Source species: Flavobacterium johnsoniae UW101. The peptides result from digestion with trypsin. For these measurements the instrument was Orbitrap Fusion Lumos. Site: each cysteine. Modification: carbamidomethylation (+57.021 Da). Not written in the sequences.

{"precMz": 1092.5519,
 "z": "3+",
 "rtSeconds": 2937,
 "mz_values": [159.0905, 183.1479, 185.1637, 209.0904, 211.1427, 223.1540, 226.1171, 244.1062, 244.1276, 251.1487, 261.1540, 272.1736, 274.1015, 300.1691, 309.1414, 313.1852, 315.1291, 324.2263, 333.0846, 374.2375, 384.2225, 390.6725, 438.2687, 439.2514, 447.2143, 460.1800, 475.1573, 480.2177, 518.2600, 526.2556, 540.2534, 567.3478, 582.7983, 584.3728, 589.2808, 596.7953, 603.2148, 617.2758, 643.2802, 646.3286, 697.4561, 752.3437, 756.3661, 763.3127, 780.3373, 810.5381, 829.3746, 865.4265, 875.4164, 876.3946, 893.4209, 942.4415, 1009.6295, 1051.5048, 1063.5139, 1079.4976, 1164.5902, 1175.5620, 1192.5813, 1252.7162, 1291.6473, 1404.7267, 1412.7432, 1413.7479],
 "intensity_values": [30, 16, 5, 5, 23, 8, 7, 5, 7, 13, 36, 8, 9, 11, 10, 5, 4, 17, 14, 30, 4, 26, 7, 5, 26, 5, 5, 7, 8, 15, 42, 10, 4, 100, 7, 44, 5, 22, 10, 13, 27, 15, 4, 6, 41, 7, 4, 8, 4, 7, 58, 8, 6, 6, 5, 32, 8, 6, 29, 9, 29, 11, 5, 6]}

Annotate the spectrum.
W immonium 159.0905
internal LP-CO 183.1479
internal LP 211.1427
a2 223.1540
internal GW 244.1062
y2-NH3 244.1276
b2 251.1487
y2 261.1540
internal IW-CO 272.1736
internal SEG 274.1015
internal IW 300.1691
b5(2+) 309.1414
internal AQI 313.1852
internal GDAA 315.1291
internal ILP 324.2263
internal CGD 333.0846
y3 374.2375
internal AAQI 384.2225
b6(2+) 390.6725
internal PILN 438.2687
b7(2+) 447.2143
internal SEGW 460.1800
b4 480.2177
b8(2+) 540.2534
y5-NH3 567.3478
y5 584.3728
a5 589.2808
b9(2+) 596.7953
b5 617.2758
b10(2+) 646.3286
y6 697.4561
a6 752.3437
b6-NH3 763.3127
b6 780.3373
y7 810.5381
a7 865.4265
b7-H2O 875.4164
b7-NH3 876.3946
b7 893.4209
y9 1009.6295
a8 1051.5048
b8 1079.4976
a9 1164.5902
b9-NH3 1175.5620
b9 1192.5813
y12 1252.7162
b10 1291.6473
b11 1404.7267
y13 1412.7432
y13 iso1 1413.7479

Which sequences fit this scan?
HLDNHYIWLVISEGWCGDAAQILPILNK
Certainty: 99%
Could also be: none close

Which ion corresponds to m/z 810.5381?
m/z 810.5381, ion y7, the last 7 residues (ILPILNK), charge 1+.